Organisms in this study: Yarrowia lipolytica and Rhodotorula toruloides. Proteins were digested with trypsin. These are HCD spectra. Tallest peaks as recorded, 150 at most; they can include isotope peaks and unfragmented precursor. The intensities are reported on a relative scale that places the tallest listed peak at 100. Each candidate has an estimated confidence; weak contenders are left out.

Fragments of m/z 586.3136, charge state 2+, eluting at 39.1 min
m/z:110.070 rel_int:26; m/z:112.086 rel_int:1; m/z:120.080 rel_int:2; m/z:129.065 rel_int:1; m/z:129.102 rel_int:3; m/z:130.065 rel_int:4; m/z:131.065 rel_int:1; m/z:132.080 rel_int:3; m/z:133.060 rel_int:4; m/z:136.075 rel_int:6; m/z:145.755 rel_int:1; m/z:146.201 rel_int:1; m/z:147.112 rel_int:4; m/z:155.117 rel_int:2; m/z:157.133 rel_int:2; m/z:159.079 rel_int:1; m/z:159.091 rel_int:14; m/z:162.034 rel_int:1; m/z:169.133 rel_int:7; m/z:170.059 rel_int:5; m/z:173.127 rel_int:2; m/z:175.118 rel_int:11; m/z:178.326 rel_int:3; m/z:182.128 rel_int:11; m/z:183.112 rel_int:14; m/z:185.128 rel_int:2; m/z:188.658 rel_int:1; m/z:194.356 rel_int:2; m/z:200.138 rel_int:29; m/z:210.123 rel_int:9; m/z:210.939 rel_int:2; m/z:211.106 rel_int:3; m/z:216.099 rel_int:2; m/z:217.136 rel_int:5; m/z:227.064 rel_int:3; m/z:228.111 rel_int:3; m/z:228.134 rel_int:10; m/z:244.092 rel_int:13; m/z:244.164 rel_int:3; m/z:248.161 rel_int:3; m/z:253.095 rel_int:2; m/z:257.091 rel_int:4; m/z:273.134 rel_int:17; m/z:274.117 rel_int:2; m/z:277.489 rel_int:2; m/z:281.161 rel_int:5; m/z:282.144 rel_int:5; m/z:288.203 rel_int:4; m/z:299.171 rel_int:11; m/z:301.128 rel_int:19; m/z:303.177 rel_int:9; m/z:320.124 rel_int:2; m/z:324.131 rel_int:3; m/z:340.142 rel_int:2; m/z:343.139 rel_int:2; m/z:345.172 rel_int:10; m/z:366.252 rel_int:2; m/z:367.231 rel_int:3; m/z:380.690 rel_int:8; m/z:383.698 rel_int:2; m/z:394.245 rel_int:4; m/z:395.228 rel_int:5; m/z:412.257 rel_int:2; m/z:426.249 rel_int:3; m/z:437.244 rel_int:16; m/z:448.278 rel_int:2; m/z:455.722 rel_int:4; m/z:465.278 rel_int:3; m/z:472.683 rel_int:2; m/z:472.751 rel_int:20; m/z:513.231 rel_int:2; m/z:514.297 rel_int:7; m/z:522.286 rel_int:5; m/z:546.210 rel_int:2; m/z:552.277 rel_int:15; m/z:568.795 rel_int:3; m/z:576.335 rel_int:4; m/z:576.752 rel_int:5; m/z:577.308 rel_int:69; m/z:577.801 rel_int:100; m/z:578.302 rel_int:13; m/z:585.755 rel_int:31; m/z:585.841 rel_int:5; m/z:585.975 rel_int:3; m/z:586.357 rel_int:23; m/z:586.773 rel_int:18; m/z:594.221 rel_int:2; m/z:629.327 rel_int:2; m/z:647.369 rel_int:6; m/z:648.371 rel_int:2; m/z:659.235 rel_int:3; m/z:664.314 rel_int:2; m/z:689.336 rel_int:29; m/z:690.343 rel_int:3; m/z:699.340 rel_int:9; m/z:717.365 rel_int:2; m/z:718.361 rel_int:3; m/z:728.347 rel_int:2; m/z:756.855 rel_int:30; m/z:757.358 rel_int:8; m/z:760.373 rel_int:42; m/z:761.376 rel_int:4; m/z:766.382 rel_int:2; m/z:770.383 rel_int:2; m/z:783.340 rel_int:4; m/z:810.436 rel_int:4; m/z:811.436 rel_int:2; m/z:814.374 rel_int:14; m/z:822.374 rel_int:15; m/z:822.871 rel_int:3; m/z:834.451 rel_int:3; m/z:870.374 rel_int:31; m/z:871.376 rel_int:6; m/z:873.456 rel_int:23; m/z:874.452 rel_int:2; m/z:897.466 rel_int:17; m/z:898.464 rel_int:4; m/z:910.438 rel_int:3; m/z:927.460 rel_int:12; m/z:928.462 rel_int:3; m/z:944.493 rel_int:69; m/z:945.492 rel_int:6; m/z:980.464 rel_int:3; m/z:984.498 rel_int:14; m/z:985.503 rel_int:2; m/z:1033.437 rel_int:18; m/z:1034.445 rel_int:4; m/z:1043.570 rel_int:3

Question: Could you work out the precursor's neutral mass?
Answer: Mass (neutral) 1170.613 Da, computed as (m/z − 1.00728) × 2.

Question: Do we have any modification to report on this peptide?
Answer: No, there is none to report.

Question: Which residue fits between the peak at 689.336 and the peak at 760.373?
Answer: Here the gap is 71.037, a match for alanine (A) with its residue mass of 71.037.

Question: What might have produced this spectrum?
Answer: QVALAHDYVR
How sure: high, 99%

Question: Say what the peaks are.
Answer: 110.070 immonium H; 112.086 immonium R-NH3; 136.075 immonium Y; 157.133 int AL-CO; 175.118 y1; 185.128 int AL; 200.138 a2; 210.123 b2-H2O; 211.106 b2-NH3; 228.134 b2; 253.095 int HD; 281.161 b3-H2O; 282.144 b3-NH3; 299.171 b3; 324.131 int AHD; 345.172 y5++; 380.690 y6++; 394.245 b4-H2O; 395.228 b4-NH3; 412.257 b4; 465.278 b5-H2O; 472.751 y8++; 522.286 y9++; 552.277 y4; 577.308 precursor-H2O++; 577.801 precursor-NH3++; 578.302 precursor-NH3++ M+1; 689.336 y5; 690.343 y5 M+1; 717.365 b7-H2O; 760.373 y6; 761.376 y6 M+1; 873.456 y7; 874.452 y7 M+1; 927.460 y8-NH3; 928.462 y8-NH3 M+1; 944.493 y8; 945.492 y8 M+1; 1043.570 y9

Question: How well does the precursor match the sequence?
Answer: Theoretical m/z 586.3146; mass error -1.6 ppm.

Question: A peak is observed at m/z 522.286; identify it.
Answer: m/z 522.286 is assigned as y9++, that is, the last 9 residues (VALAHDYVR), charge 2+.

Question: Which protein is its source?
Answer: BY PROTMAP: gi|342321228|gb|EGU13163.1| Nucleoporin-interacting protein NIC96 [Rhodotorula glutinis ATCC 204091] (FGENESH: predicted gene_7.4, A0A0K3CFL4, Rhodotorula toruloides), residues 1464 to 1473 (not unique: other genes encoding it, 2).